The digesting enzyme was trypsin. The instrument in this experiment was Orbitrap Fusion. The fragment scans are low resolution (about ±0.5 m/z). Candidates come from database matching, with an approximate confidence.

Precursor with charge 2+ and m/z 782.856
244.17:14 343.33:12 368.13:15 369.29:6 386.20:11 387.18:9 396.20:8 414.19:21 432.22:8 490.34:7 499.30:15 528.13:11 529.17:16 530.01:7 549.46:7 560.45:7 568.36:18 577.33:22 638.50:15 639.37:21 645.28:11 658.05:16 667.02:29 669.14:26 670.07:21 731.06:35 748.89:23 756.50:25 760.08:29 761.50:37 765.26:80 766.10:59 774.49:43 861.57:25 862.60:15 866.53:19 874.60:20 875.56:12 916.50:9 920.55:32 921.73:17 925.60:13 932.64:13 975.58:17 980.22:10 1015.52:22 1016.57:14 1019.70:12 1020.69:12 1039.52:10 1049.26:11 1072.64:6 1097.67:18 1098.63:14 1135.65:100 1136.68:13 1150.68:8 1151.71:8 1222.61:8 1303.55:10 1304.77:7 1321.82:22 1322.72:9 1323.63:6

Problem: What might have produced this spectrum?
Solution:
#1 EASEEVDDLSM(ox)VPK, 0.99

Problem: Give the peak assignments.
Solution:
* 920.55 = y8
* 577.33 = y5
* 639.37 = y11 2+
* 921.73 = y8 M+1
* 244.17 = y2
* 343.33 = y3
* 1019.70 = y9
* 528.13 = b5-H2O
* 645.28 = b6
* 1303.55 = b12-H2O
* 1222.61 = b11
* 490.34 = y4
* 560.45 = y5-NH3

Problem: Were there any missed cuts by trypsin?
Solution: None were missed.